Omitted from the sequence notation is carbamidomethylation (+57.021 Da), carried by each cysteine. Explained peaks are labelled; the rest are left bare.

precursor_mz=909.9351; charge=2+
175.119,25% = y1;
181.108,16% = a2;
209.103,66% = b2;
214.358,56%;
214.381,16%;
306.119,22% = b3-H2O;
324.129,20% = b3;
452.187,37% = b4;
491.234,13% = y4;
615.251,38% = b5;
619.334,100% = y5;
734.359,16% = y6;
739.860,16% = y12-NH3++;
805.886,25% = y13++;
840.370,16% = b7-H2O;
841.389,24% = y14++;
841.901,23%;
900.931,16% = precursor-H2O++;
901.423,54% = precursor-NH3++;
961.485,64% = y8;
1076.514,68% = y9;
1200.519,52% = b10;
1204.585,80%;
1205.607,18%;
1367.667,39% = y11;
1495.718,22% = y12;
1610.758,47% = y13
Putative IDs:
1) HADQYKDQVDKMNAR (confidence 99%)
Modified residues: none
Elemental formula: C75H119N25O26S
Calculated monoisotopic mass: 1817.8479 Da
Precursor mass error: +4.3 ppm
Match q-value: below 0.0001
Species: Dreissena polymorpha
Order not shown by the fragments: Q8-V9, M12-A14

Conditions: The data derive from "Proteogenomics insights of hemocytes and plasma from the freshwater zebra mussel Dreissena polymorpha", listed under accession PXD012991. Species sampled: Dreissena polymorpha. Cleaved with trypsin. Instrument used: Q Exactive.